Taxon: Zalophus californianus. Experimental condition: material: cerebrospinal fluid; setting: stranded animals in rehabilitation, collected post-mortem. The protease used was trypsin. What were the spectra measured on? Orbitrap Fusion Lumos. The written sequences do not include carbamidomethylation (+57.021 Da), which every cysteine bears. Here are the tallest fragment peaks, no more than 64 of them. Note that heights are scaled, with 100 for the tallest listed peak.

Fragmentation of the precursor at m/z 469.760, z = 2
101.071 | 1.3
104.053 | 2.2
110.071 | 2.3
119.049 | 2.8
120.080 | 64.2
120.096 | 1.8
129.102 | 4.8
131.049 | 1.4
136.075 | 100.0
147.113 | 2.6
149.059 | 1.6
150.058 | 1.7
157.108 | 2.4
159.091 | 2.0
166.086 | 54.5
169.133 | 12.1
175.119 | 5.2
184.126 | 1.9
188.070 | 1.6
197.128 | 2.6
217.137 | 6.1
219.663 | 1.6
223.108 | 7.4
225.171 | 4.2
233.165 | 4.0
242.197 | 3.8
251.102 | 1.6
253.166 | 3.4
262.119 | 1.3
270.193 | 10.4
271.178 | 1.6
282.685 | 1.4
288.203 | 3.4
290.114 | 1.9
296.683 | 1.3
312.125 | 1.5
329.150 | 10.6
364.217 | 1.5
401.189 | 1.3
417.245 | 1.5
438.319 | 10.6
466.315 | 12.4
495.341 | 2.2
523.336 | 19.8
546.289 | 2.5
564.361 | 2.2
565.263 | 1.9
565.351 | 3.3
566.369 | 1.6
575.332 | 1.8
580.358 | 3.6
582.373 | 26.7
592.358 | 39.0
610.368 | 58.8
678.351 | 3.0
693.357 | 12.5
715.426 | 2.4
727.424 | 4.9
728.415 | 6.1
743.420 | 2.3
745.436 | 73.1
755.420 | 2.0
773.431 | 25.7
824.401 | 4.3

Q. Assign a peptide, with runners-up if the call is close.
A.
- RLPVGSYF, 99%

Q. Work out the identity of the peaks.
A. imm(F) (120.080); imm(Y) (136.075); y1 (166.086); int PV-CO (169.133); int PV (197.128); int SY-CO (223.108); a2 (242.197); int SY (251.102); b2-NH3 (253.166); b2 (270.193); b6-H2O++ (296.683); y2 (329.150); a4 (438.319); b4 (466.315); a5 (495.341); b5 (523.336); a6 (582.373); b6-H2O (592.358); b6 (610.368); a7 (745.436); b7-H2O (755.420); b7 (773.431)

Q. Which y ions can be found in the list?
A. y1 and y2.